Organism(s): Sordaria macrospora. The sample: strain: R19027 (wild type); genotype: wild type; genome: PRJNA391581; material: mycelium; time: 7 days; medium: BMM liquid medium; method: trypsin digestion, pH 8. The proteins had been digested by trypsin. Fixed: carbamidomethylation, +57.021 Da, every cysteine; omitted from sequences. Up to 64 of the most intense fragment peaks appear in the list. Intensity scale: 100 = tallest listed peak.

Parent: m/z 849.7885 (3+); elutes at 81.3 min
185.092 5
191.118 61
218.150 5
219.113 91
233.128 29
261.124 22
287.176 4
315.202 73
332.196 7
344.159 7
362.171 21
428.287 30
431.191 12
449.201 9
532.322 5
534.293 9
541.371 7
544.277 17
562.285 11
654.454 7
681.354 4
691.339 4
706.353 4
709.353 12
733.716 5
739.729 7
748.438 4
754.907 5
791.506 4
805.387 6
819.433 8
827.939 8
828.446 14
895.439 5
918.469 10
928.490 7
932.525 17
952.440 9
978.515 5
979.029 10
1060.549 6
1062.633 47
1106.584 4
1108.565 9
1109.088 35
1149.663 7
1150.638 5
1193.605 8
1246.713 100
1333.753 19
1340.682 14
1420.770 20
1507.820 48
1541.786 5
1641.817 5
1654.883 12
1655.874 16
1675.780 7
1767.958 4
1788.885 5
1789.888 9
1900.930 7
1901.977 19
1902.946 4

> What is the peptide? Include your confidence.
AFIPYTSLFSSSPSPSSHLILPAK [confident]

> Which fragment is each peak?
185.092 -> int(SP) | 191.118 -> a2 | 218.150 -> y2 | 219.113 -> b2 | 233.128 -> int(PY-CO) | 261.124 -> int(PY) | 315.202 -> y3 | 332.196 -> b3 | 344.159 -> int(PYT-H2O) | 362.171 -> int(PYT) | 428.287 -> y4 | 449.201 -> int(PYTS) | 541.371 -> y5 | 562.285 -> int(PYTSL) | 654.454 -> y6 | 709.353 -> int(PYTSLF) | 791.506 -> y7 | 819.433 -> y16-NH3²⁺ | 827.939 -> y16²⁺ | 828.446 -> y16²⁺ isotope | 978.515 -> y19²⁺ | 1060.549 -> b20²⁺ | 1062.633 -> y10 | 1108.565 -> y21²⁺ | 1149.663 -> y11 | 1246.713 -> y12 | 1333.753 -> y13 | 1420.770 -> y14 | 1507.820 -> y15 | 1654.883 -> y16 | 1655.874 -> y16 isotope | 1767.958 -> y17

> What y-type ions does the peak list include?
y2, y3, y4, y5, y6, y7, y10, y11, y12, y13, y14, y15, y16, y17, y19 and y21.

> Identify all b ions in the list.
b2, b3 and b20.